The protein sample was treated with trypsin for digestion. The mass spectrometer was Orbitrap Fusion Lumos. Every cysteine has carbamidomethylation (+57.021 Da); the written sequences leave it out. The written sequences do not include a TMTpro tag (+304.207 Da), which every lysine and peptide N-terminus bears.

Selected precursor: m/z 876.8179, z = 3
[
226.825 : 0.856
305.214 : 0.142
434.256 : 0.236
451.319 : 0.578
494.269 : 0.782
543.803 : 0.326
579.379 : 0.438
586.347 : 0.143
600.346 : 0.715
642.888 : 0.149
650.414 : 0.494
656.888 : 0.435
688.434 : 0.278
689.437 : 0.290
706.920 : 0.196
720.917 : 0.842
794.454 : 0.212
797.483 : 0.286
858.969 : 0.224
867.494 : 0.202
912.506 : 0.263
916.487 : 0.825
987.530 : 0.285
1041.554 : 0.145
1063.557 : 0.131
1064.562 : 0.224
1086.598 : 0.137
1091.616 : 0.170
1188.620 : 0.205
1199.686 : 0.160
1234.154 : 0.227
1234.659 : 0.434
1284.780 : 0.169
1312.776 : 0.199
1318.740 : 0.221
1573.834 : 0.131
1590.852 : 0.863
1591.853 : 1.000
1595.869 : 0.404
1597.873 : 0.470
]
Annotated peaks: 305.214: tag ion; 451.319: y1; 494.269: b5++; 543.803: b6++; 579.379: y2; 600.346: b7++; 650.414: y3; 656.888: b8++; 720.917: b9++; 794.454: b10++; 797.483: y4; 858.969: b11++; 912.506: y5; 916.487: b12++; 987.530: b5; 1041.554: y6; 1086.598: b6; 1188.620: y7; 1199.686: b7; 1284.780: a8; 1312.776: b8
Leading candidate: QRWPDVLLQFEDFAQK (confidence 99%)
PTMs: only the fixed ones | Formula: C110[13C]14H188N26[15N]4O32 | Calculated mass: 2627.4357 Da | Share of listed intensity explained: 54%